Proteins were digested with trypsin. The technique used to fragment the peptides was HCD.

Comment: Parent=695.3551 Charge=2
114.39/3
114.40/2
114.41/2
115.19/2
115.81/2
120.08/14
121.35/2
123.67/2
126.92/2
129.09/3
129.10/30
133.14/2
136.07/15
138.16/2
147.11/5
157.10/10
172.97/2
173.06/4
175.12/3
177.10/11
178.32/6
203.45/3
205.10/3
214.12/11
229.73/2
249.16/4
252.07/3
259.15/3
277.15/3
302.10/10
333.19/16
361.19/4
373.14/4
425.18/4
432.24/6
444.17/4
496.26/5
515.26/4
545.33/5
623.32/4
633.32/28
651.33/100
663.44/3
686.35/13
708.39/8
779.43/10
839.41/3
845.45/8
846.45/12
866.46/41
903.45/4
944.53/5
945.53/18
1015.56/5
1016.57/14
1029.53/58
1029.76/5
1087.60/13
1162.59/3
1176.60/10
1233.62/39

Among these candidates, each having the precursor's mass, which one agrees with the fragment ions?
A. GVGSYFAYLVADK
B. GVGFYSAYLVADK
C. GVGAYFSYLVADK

B

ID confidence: 99%
Interpreted peaks:
- imm F, 120.08
- a2, 129.10
- imm Y, 136.07
- y1, 147.11
- b2, 157.10
- int. GF-CO, 177.10
- int. GF, 205.10
- b3, 214.12
- int. YL-CO, 249.16
- int. YL, 277.15
- b4, 361.19
- y4, 432.24
- y9++, 515.26
- y5, 545.33
- p-H2O++, 686.35
- y6, 708.39
- y7, 779.43
- y8, 866.46
- y9, 1029.53
- y10, 1176.60
- y11, 1233.62